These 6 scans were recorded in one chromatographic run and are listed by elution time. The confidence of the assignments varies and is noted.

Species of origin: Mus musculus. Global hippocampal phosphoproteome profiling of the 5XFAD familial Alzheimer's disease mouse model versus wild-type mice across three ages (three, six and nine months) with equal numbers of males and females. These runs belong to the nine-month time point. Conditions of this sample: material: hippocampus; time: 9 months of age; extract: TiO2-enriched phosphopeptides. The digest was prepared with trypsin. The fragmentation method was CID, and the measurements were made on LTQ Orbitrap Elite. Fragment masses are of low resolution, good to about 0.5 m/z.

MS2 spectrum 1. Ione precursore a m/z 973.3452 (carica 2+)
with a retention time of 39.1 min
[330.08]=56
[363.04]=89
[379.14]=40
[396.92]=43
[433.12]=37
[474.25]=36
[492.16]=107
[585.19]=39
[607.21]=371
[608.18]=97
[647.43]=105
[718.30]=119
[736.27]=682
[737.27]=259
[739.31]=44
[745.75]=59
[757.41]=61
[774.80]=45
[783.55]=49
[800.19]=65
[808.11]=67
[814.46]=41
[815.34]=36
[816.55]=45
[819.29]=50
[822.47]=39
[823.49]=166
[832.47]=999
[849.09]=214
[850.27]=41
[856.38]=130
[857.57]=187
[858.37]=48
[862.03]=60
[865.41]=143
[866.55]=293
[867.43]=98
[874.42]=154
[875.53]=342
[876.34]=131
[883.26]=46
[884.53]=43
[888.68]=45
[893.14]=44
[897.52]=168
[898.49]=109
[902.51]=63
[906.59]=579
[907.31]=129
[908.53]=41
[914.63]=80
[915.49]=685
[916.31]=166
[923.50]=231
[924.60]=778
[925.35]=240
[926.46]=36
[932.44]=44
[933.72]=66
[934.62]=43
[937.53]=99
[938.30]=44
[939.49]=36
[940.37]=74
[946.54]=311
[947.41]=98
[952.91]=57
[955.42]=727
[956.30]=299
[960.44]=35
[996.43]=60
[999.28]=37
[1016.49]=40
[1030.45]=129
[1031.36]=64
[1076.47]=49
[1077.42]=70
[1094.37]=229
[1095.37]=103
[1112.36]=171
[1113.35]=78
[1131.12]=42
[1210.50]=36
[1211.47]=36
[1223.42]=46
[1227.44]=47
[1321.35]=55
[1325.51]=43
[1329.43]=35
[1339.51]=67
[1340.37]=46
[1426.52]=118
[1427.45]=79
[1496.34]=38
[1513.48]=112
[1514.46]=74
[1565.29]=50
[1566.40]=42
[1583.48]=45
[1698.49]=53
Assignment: ESSEST[Phospho]NTT[Phospho]IEDEDTK
Assignment confidence: low, 45%
Alternative assignments: ESSES[Phospho]TNTT[Phospho]IEDEDTK - low, 40%; ESSESTNT[Phospho]T[Phospho]IEDEDTK - very low, 10%
Positional isomers that this scan does not fully resolve.
Fragment ions for the first candidate: 924.60 (prec-H3PO4^2), 736.27 (y6), 607.21 (y5), 737.27 (y6 isotope), 849.09 (y7), 1112.36 (b10-H3PO4), 865.41 (y14^2), 856.38 (y14-H2O^2), 1030.45 (y8), 718.30 (y6-H2O), 1426.52 (y11), 1513.48 (y12), 492.16 (y4), 608.18 (y5 isotope), 363.04 (y3), 1427.45 (y11 isotope), 1514.46 (y12 isotope), 1339.51 (b11), 1031.36 (y8 isotope), 757.41 (y12^2), 1321.35 (b11-H2O), 1698.49 (b14), 1227.44 (y10-H2O), 1340.37 (b11 isotope), 1583.48 (b13), 932.44 (y8-H3PO4), 850.27 (y7 isotope), 433.12 (b4), 999.28 (b9-H3PO4), 1210.50 (b10), 474.25 (y4-H2O)

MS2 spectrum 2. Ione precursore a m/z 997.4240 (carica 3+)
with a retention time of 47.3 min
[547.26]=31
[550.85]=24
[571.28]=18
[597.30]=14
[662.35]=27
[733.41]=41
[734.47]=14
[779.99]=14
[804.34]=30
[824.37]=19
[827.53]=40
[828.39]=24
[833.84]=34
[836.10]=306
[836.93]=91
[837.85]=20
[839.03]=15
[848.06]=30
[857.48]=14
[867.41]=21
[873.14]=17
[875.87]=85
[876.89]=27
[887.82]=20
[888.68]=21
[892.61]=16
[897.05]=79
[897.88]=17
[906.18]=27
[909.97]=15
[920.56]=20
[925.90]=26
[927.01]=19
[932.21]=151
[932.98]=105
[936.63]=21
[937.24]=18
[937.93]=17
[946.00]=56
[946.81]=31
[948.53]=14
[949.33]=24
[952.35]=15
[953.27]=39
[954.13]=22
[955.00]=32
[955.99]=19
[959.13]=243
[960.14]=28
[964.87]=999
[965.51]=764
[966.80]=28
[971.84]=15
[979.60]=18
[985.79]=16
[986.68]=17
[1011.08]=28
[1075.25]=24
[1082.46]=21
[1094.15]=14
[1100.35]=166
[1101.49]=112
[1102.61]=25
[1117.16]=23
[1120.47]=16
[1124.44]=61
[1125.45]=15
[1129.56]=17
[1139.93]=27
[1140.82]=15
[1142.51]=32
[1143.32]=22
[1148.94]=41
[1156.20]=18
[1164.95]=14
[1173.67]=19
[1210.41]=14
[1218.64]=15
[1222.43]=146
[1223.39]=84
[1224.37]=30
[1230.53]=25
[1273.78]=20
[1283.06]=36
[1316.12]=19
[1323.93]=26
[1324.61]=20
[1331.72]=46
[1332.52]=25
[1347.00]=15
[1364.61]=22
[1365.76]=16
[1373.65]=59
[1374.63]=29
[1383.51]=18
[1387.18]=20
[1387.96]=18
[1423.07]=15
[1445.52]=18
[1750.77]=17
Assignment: KAEGAGT[Phospho]EEEGT[Phospho]PKESEPQAAADATEVK
Assignment confidence: moderate, 80%
Alternative assignments: KAEGAGT[Phospho]EEEGTPKES[Phospho]EPQAAADATEVK - very low, 20%
Positional isomers that this scan does not fully resolve.
Fragment ions for the first candidate: 964.87 (prec-H3PO4^3), 836.10 (y16^2), 1100.35 (y11), 1222.43 (b12-H3PO4 or b23^2), 1101.49 (y11 isotope), 897.05 (b17-H3PO4^2), 1373.65 (b27-H3PO4^2), 1331.72 (y25^2), 733.41 (y7), 953.27 (b9), 547.26 (y5), 804.34 (y8), 906.18 (y18-H3PO4^2), 662.35 (y6), 1323.93 (b26-H3PO4^2), 550.85 (y11^2), 954.13 (b9 isotope), 734.47 (y7 isotope)

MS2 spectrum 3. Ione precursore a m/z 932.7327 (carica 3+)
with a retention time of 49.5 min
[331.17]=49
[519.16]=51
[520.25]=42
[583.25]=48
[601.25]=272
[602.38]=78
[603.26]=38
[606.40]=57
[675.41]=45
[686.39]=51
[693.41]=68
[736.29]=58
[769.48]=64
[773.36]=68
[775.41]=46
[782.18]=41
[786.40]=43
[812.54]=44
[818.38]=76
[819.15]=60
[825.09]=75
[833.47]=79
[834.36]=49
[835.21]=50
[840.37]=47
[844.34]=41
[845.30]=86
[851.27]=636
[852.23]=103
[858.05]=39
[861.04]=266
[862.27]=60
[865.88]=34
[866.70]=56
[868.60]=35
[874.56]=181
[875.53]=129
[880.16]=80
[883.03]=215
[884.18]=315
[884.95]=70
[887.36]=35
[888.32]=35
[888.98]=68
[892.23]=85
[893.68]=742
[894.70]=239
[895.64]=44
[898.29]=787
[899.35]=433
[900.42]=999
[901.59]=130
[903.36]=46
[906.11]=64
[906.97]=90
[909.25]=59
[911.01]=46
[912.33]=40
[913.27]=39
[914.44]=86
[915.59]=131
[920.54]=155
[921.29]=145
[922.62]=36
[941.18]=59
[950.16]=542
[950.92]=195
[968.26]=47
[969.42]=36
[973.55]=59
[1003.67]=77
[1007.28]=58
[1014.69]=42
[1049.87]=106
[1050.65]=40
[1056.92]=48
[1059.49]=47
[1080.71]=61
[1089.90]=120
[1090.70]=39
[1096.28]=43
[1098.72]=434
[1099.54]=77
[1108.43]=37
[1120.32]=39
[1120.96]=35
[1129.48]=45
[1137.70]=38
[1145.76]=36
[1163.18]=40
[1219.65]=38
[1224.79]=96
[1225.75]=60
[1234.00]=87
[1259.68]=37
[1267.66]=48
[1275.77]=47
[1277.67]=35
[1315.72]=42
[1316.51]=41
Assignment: EAAEAEPAEPSS[Phospho]PAAEAEGASASSTSSPK
Assignment confidence: moderate, 80%
Alternative assignments: EAAEAEPAEPS[Phospho]SPAAEAEGASASSTSSPK - very low, 15%
Positional isomers that this scan does not fully resolve.
Fragment ions for the first candidate: 900.42 (prec-H3PO4^3), 898.29 (b9), 851.27 (y9), 950.16 (y20^2), 1098.72 (y23^2), 899.35 (b9 isotope), 601.25 (b6), 1049.87 (y22^2), 852.23 (y9 isotope), 845.30 (b17^2), 892.23 (y19-H2O^2), 602.38 (b6 isotope), 693.41 (y7), 519.16 (y5), 331.17 (y3), 1108.43 (y12)

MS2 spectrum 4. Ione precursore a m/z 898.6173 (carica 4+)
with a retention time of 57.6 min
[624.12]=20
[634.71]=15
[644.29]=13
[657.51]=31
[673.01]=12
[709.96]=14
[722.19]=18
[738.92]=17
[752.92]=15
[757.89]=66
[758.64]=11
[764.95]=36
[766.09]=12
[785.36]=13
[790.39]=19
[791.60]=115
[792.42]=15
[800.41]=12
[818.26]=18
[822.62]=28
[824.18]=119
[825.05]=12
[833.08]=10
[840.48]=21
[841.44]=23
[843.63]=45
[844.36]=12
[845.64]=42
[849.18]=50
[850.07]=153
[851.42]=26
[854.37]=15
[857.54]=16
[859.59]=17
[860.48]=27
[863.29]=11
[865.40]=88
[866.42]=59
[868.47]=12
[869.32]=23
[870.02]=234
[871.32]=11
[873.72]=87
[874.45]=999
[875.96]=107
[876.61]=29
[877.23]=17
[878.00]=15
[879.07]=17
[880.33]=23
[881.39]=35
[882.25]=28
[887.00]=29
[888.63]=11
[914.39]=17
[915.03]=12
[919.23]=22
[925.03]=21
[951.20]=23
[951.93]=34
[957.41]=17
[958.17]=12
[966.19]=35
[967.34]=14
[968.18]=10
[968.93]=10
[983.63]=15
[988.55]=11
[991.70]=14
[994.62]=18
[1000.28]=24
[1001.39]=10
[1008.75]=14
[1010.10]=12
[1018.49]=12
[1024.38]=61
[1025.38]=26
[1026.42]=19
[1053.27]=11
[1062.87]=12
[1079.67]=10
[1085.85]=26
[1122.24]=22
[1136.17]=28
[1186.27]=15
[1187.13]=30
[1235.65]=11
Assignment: [Gln->pyro-Glu]-QKS[Phospho]DAEEDGVTGS[Phospho]QDEEDSKPKAEEDEILNR
Assignment confidence: moderate, 70%
Alternative assignments: [Gln->pyro-Glu]-QKS[Phospho]DAEEDGVT[Phospho]GSQDEEDSKPKAEEDEILNR - very low, 25%
Positional isomers that this scan does not fully resolve.
Fragment ions for the first candidate: 874.45 (prec-H3PO4^4), 824.18 (y21^3), 791.60 (y21-H3PO4^3), 887.00 (y15^2), 1136.17 (y20-H3PO4^2)

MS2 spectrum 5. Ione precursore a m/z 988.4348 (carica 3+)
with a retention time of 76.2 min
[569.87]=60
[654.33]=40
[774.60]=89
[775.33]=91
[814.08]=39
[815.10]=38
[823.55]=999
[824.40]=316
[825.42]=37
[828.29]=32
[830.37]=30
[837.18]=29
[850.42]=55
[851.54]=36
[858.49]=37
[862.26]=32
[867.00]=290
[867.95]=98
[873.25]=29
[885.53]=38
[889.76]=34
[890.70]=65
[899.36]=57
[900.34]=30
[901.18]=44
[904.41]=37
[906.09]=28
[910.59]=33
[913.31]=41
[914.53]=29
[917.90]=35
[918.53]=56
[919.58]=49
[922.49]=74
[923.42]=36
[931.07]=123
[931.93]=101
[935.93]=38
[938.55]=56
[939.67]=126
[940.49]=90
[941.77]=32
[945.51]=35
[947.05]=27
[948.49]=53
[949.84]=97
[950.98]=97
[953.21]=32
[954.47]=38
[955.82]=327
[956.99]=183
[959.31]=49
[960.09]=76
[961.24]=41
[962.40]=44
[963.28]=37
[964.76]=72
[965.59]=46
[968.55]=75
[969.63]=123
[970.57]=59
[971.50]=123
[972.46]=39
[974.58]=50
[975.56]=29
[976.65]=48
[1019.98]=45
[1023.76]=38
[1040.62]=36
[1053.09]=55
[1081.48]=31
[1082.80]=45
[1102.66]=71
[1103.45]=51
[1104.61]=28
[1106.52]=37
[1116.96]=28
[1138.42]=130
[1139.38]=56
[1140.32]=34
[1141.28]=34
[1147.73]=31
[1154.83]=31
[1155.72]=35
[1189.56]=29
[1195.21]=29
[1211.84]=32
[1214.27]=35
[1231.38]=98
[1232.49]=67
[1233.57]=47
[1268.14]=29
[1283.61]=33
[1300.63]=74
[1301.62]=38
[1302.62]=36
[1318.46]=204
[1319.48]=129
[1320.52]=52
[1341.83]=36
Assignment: TPQSLEMMAIESPPPSEPAAAEC[Carbamidomethyl]QS[Phospho]PK
Assignment confidence: high, 90%
Residues whose order the peaks leave open: T1-I10, P13-E17, P18-K27
Fragment ions: 823.55 (y15^2), 955.82 (prec-H3PO4^3), 867.00 (y16^2), 1318.46 (b12), 1138.42 (y10), 1319.48 (b12 isotope), 931.07 (y17^2), 1231.38 (b11), 774.60 (y14^2 or y15-H3PO4^2), 1232.49 (b11 isotope), 1139.38 (y10 isotope)

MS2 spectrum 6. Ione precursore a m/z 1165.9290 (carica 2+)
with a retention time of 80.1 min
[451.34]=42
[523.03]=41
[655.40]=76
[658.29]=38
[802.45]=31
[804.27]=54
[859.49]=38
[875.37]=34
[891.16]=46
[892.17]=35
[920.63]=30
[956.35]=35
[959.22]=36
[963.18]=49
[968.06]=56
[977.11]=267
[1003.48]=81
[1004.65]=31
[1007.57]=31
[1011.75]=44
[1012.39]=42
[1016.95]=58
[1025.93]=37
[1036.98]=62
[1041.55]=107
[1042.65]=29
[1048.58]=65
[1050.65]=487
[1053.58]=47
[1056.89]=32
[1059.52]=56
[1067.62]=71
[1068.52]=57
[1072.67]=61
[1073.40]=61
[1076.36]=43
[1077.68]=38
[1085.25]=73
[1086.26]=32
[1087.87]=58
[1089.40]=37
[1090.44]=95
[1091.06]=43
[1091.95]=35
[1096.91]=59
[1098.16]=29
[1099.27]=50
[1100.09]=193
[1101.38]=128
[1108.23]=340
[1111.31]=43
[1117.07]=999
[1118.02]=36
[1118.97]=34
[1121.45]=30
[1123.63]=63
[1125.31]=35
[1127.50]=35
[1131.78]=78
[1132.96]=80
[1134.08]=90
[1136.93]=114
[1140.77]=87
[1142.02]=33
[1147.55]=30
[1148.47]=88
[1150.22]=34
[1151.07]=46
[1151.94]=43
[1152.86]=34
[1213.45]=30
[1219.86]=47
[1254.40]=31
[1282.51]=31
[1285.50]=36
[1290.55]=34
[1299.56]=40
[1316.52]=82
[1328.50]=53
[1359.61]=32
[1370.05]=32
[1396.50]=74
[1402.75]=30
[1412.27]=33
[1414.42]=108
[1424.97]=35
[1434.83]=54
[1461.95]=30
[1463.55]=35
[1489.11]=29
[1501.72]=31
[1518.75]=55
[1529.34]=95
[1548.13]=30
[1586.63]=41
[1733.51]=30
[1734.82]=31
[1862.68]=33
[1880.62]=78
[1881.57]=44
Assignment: AEAKEESEES[Phospho]DEDM[Oxidation]GFGLFD
Assignment confidence: high, 95%
Residues whose order the peaks leave open: A1-E6, S10-D11, G17-D20
Fragment ions: 1117.07 (prec-H3PO4^2), 1050.65 (b19-H3PO4^2), 977.11 (b18-H3PO4^2), 1414.42 (b12), 1529.34 (b13), 1090.44 (b19-H2O^2), 1316.52 (b12-H3PO4), 1003.48 (b9), 1880.62 (b16), 655.40 (y6), 1396.50 (b12-H2O), 1328.50 (y11), 1881.57 (b16 isotope), 451.34 (y4), 1586.63 (y13), 658.29 (b6), 1285.50 (b11), 1862.68 (b16-H2O), 1359.61 (y12-H3PO4), 802.45 (y7), 1004.65 (b9 isotope), 1733.51 (b15)